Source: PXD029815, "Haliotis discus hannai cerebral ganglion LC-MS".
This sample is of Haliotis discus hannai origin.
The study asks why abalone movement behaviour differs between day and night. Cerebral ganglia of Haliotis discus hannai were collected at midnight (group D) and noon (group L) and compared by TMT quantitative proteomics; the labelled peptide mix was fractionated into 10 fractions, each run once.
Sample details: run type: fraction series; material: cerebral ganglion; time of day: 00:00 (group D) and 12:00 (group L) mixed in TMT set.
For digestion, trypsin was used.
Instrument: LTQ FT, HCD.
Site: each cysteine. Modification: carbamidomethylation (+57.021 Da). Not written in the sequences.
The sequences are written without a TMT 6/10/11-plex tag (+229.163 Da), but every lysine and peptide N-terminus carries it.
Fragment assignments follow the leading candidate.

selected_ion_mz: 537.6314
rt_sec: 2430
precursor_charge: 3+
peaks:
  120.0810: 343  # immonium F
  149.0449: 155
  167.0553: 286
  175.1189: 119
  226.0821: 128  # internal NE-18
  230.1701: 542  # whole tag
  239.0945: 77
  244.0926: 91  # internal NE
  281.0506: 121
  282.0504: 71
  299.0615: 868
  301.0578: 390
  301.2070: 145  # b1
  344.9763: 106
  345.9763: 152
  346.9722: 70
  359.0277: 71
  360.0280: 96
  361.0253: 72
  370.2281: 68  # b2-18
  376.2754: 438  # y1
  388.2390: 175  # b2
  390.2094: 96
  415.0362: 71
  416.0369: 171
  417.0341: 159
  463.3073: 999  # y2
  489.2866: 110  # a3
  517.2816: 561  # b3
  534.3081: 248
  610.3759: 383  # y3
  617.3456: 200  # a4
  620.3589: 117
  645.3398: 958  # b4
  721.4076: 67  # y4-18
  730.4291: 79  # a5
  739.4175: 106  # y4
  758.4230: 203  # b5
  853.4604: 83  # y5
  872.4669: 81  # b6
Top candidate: ASEQLNEFSK (high)
PTMs: only the fixed ones
Mass error: +0.4 ppm
Bonds covered: 9 of 9
Protein: Catalase (cat, A0A8K1T1K0)
Protein positions: 7-16
Observed mass: 1609.872 Da